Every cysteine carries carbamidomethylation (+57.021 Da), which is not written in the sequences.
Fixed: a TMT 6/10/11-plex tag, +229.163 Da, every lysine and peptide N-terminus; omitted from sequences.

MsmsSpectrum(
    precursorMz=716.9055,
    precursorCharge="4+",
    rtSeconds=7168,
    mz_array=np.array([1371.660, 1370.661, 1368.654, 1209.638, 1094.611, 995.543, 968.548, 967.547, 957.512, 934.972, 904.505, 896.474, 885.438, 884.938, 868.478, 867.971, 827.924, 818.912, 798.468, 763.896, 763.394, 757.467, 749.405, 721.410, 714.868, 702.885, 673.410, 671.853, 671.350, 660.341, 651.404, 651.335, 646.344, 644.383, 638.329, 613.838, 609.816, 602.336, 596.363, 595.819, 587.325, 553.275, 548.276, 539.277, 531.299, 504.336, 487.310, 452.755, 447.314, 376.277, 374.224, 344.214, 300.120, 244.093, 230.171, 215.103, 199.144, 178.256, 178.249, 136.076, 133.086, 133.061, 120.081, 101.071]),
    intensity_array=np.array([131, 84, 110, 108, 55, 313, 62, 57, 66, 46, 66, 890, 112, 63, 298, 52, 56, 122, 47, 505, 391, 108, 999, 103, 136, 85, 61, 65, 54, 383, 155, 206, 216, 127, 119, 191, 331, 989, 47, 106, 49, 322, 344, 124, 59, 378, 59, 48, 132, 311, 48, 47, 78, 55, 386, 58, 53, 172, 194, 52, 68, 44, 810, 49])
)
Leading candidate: SDVILM(+15.99)LLDAGEGVTEQDKK
P(correct): 0.90
Modified residues: oxidation on M6
Calculated mass: 2863.5821 Da
Matched intensity: 10%
Cleavages seen: 6 of 19
Source protein: GTPase Der (der, B8G2P9)
Protein's organism: Desulfitobacterium hafniense
Neutral mass: 2863.593 Da
Interpreted peaks:
mz,ion
101.071,imm. Q
230.171,cleaved tag
376.277,y1
531.299,b3
644.383,b4
757.467,b5
867.971,y12++
904.505,b6

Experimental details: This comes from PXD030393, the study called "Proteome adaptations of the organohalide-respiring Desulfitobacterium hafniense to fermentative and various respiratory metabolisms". The sample was prepared from Desulfitobacterium hafniense DCB-2. Conditions of this sample: strain: DCB-2; material: cells; extract: OFF-Gel peptide fraction; fraction: 01. Proteins were subjected to digestion with trypsin. Instrument: Orbitrap Fusion Lumos; fragmentation: HCD.